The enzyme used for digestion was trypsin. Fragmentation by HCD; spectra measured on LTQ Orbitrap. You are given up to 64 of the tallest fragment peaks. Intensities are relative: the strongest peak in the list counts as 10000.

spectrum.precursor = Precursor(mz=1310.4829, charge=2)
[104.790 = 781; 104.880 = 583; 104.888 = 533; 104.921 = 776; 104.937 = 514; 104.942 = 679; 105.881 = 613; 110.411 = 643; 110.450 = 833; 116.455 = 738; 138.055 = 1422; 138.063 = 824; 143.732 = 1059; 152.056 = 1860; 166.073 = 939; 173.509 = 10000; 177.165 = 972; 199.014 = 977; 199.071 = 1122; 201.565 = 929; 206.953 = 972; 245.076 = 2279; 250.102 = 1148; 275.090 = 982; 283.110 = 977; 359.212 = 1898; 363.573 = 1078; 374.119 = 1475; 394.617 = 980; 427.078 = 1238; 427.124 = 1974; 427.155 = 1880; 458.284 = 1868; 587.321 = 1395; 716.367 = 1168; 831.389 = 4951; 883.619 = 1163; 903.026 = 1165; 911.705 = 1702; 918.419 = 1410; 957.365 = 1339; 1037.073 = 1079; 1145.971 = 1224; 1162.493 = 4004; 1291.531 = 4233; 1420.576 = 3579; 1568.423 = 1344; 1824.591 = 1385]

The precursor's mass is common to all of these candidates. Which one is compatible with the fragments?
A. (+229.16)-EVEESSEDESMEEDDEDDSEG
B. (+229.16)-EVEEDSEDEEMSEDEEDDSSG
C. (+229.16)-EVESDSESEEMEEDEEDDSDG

B ((+229.16)-EVEEDSEDEEMSEDEEDDSSG).

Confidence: confident
Explained peaks: 250.10 y3 | 359.21 b1 | 458.28 b2 | 587.32 b3 | 716.37 b4 | 831.39 b5 | 918.42 b6 | 1162.49 b8 | 1291.53 b9 | 1420.58 b10 | 374.12 internal-EED